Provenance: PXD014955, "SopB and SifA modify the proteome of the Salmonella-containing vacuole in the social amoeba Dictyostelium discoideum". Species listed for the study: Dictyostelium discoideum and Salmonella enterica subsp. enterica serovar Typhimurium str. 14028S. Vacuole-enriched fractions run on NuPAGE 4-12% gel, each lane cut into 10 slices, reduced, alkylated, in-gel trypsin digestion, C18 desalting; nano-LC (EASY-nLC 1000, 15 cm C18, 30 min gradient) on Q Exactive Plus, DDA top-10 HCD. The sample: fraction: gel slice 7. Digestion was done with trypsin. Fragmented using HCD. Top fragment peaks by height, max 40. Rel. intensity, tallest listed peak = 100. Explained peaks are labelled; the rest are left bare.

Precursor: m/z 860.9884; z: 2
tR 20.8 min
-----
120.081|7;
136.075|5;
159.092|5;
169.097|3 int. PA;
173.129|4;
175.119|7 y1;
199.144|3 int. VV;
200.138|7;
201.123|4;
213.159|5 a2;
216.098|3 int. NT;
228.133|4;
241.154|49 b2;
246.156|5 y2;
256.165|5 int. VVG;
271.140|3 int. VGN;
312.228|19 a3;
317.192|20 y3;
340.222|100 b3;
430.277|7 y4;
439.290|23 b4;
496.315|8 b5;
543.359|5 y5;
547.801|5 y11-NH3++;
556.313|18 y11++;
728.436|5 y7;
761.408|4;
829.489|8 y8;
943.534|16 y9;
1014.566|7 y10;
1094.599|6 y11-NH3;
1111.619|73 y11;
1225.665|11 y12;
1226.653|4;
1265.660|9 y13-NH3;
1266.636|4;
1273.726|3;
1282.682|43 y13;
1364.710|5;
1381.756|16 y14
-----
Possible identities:
1. (+27.99)-VLVVGNPANTNALIAAR: probable
Modifications: formylation on the N-terminus | Calculated mass: 1719.9632 Da | Precursor mass error: -0.5 ppm | Share of listed intensity explained: 89% | Cleavages seen: 14 of 16 | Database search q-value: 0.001 | Organism: Dictyostelium discoideum | Neutral mass: 1719.962 Da | Stretches of unproven order: V1-L2, N11-A12